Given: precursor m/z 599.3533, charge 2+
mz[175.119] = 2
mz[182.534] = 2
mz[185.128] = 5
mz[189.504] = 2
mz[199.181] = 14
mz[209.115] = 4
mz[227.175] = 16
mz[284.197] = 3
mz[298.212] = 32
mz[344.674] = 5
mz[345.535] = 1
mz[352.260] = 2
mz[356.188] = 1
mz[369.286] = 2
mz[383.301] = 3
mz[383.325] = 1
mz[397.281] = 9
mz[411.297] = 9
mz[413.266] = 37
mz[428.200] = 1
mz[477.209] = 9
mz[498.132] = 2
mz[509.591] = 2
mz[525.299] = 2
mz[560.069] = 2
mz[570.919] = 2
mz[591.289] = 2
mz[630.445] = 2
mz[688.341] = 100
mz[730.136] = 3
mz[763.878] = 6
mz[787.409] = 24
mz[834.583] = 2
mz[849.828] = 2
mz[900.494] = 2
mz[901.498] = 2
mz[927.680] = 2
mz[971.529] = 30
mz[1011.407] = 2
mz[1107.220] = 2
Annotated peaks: y5 = 688.341; b3 = 298.212; y8 = 971.529; y6 = 787.409; b2 = 227.175; a2 = 199.181; b4 = 411.297; internal-LALV = 397.281; y3-NH3 = 477.209; y5 2+ = 344.674; internal-LA = 185.128; a4 = 383.301; internal-ALV = 284.197; y7 M+1 = 901.498; y1 = 175.119; y7 = 900.494; y4 = 591.289
Proposed sequence: ILALVPPW[Dioxidation]TR 0.85
Modifications: dioxidation on W8; Calculated mass: 1196.6917 Da; Bonds covered: 6 of 9; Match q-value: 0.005; From protein: Elongator complex protein 3 (Elp3, Q9CZX0); Protein's organism: Mus musculus; Neutral mass: 1196.692 Da; Residues whose order the peaks leave open: P7-T9

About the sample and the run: Sample species: Mus musculus. Sample details: material: RNA pull-down eluate from differentiated neuronal cell lysate; extract: desthiobiotinylated RNA affinity purification. The digest was prepared with trypsin. The instrument in this experiment was Q Exactive HF. Fragments with a clear isotope pattern were recalculated as singly charged ions.